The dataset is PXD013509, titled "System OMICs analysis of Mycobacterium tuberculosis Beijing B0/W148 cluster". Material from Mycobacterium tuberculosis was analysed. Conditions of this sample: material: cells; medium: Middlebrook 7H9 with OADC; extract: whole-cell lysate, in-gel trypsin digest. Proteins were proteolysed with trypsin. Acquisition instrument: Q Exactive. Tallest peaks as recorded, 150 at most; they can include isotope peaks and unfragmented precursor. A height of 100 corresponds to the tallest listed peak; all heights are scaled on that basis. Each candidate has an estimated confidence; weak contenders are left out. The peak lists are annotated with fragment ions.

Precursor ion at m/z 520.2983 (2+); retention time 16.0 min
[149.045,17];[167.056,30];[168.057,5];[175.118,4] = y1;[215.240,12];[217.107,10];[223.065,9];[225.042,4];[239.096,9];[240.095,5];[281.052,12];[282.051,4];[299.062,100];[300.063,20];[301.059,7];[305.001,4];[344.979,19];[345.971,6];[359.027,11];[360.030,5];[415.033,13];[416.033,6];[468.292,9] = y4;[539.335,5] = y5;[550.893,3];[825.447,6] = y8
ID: LTSAQAPPVR - good
PTMs: none
Formula: C45H78N14O14
Calculated monoisotopic mass: 1038.5822 Da
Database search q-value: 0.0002
Source protein: ESX-5 secretion system protein EccC5 (eccC5, P9WNA5)
Location: 1115-1124
Neutral mass: 1038.582 Da